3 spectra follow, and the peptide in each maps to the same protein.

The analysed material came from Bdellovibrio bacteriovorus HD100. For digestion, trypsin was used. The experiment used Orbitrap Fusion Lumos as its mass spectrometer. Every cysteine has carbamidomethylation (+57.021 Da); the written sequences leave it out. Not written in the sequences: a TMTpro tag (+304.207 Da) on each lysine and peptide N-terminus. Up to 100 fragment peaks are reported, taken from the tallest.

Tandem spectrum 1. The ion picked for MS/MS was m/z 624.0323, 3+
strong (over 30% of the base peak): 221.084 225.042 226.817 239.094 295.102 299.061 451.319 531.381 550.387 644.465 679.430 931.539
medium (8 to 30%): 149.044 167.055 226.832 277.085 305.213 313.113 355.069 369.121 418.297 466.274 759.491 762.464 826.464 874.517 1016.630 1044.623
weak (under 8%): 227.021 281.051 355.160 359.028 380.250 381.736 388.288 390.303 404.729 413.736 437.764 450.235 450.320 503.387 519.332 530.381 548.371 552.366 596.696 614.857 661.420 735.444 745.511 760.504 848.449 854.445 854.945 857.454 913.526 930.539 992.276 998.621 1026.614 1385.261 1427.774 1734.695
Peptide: ILLDDGLM(ox)EVK (prob. 0.99)
Marked peaks:
int M(ox)E 277.085
whole tag 305.213
y4-CH4SO^2 381.736
a1 390.303
y4-H2O^2 404.729
y4^2 413.736
b1 418.297
y1 451.319
a2 503.387
b2 531.381
y2 550.387
b3 644.465
y3-H2O 661.420
y3 679.430
b4 759.491
y4-CH4SO 762.464
y4 826.464
b5 874.517
b6-H2O 913.526
b6 931.539
a7 1016.630
b7-H2O 1026.614
b7 1044.623

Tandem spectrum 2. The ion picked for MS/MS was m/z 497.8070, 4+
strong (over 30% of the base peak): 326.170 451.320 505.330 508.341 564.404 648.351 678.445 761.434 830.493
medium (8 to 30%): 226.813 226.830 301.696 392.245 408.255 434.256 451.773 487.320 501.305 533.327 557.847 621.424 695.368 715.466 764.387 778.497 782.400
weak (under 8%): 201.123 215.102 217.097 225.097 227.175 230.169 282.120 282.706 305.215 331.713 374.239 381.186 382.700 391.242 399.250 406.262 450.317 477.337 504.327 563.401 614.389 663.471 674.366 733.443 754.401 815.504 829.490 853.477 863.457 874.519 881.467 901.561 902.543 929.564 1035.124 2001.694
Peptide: EVDLLLVSHGLGK (prob. 0.99)
Marked peaks:
int VD 215.102
int SH 225.097
int LL 227.175
int SHG 282.120
whole tag 305.215
int VSHG 381.186
a1 406.262
y5^2 408.255
b1 434.256
y1 451.320
y6^2 451.773
y7^2 501.305
a2 505.330
y2 508.341
b2 533.327
y8^2 557.847
y9^2 614.389
y3 621.424
b3 648.351
y4 678.445
a4 733.443
b4 761.434
y5 815.504
b5 874.519
y6 902.543
Apparently also in the isolation window: SLPIDVLK, charge 3, m/z 498.32; its peaks: y2 564.404, y3 663.471, b4 715.466, y4 778.497, b5 830.493, b6 929.564

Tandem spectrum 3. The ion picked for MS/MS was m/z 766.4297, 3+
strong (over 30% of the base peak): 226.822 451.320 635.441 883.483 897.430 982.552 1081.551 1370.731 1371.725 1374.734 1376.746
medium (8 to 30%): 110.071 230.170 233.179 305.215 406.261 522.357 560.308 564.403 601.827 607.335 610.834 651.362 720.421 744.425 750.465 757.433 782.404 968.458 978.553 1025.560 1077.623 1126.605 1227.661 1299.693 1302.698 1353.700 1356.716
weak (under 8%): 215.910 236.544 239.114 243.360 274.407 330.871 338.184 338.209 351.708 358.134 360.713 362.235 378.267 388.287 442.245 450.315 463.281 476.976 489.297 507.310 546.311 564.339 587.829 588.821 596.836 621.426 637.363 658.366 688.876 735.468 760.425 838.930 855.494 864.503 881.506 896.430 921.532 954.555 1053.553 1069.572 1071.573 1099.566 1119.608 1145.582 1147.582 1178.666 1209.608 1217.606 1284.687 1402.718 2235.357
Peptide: TNSIYVHTVGGENVAK (prob. 0.99)
Marked peaks:
Imm-H 110.071
whole tag 305.215
int VHT 338.184
int GGEN 358.134
a1 378.267
b1 406.261
y1 451.320
y2 522.357
b7^2 560.308
b8-H2O^2 601.827
b3 607.335
b8^2 610.834
y3 621.426
b9-H2O^2 651.362
y10^2 658.366
b10^2 688.876
b4 720.421
y4 735.468
precursor-H2O^3 760.425
b13^2 838.930
a5 855.494
y5 864.503
b5 883.483
y6 921.532
a6 954.555
y7 978.553
b6 982.552
y8 1077.623
b7 1119.608
y9 1178.666
b9-NH3 1302.698
b10 1376.746

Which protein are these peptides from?
Pyruvate kinase (pykA, Q6MLB5).

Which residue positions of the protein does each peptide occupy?
ILLDDGLMEVK (124-134), EVDLLLVSHGLGK (432-444), TNSIYVHTVGGENVAK (463-478).

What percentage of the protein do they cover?
40/495 residues (8%).